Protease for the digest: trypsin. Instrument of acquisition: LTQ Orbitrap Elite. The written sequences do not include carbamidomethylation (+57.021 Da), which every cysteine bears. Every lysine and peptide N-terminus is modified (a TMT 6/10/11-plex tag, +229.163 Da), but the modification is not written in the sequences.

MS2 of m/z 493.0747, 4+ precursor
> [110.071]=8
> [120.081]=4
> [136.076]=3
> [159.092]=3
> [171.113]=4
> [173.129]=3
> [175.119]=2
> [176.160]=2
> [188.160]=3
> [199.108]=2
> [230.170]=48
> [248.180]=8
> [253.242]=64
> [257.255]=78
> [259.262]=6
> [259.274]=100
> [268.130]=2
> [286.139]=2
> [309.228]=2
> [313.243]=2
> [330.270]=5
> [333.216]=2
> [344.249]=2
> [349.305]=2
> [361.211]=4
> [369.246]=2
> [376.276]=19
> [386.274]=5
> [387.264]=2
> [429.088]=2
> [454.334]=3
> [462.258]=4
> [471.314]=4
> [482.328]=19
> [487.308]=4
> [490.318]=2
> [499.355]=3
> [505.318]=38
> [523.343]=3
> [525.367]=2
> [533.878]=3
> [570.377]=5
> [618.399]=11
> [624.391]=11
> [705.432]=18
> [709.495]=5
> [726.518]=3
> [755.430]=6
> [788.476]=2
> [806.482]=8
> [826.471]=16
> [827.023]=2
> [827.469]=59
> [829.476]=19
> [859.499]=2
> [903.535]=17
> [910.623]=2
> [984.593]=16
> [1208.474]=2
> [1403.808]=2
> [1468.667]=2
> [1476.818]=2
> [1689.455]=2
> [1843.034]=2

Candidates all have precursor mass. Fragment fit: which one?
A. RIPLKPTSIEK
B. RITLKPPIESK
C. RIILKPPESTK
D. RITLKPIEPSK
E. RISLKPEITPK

A fits best.

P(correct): 99%
Fragment matches:
* 230.170 = intact tag
* 268.130 = PTS-H2O internal
* 286.139 = PTS internal
* 376.276 = y1
* 386.274 = b1
* 482.328 = b2-NH3
* 487.308 = y2-H2O
* 499.355 = b2
* 505.318 = y2
* 525.367 = b5-NH3++
* 533.878 = b5++
* 618.399 = y3
* 705.432 = y4
* 709.495 = b4
* 788.476 = y5-H2O
* 806.482 = y5
* 903.535 = y6